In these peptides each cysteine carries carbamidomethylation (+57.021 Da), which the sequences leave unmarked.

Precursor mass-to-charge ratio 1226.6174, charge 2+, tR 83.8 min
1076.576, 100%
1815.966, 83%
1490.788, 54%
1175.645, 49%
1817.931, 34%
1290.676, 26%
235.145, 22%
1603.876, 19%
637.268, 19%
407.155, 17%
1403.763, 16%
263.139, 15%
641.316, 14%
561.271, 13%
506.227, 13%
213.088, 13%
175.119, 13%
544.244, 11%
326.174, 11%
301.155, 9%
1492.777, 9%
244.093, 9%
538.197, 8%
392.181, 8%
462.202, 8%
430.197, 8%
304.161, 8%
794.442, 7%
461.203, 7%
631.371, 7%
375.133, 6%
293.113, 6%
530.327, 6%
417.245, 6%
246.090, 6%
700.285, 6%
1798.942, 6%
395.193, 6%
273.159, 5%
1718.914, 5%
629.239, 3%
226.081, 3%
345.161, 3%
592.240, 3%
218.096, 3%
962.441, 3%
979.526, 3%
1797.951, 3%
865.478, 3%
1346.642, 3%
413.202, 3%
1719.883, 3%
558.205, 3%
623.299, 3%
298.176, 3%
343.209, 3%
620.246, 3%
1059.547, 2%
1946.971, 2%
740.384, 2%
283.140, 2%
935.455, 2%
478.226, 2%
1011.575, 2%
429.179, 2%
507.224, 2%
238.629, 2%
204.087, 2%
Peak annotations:
| m/z | ion |
|---|---|
| 175.119 | y(1) |
| 304.161 | y(2) |
| 417.245 | y(3) |
| 530.327 | y(4) |
| 631.371 | y(5) |
| 794.442 | y(6) |
| 865.478 | y(7) |
| 979.526 | y(8) |
| 1076.576 | y(9) |
| 1175.645 | y(10) |
| 1290.676 | y(11) |
| 1403.763 | y(12) |
| 1490.788 | y(13) |
| 1603.876 | y(14) |
| 1718.914 | y(15) |
| 1815.966 | y(16) |
| 1946.971 | y(17) |
| 263.139 | b(2) |
| 392.181 | b(3) |
| 506.227 | b(4) |
| 637.268 | b(5) |
| 962.441 | b(8) |
| 1059.547 | y(9)-NH3 |
| 1797.951 | y(16)-H2O |
| 1798.942 | y(16)-NH3 |
| 620.246 | b(5)-NH3 |
| 235.145 | a(2) |
| 213.088 | internal PD |
| 218.096 | internal NM-CO |
| 226.081 | internal EN-H2O |
| 244.093 | internal EN |
| 246.090 | internal NM |
| 283.140 | internal PNA |
| 293.113 | internal YE |
| 326.174 | internal PDI |
| 375.133 | internal ENM |
| 407.155 | internal YEN |
| 413.202 | internal PDIS |
| 538.197 | internal YENM |
| 641.316 | internal PDISLD |
Sequence: VYENMPDISLDVPNAYTLLER (90%)
Monoisotopic mass: 2451.1992 Da
Mass error: +8.6 ppm
Share of listed intensity explained: 79%
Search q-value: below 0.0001
Source protein: Programmed cell death protein 4 (DPMN_027313, A0A9D4LV15)
Residues: 295-315
Species: Dreissena polymorpha
Observed mass: 2451.220 Da
Order taken from the database: V1-Y2

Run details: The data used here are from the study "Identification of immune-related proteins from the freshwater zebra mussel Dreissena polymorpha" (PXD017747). The sample was prepared from Dreissena polymorpha. The digest was prepared with trypsin. Spectrometer: Q Exactive HF.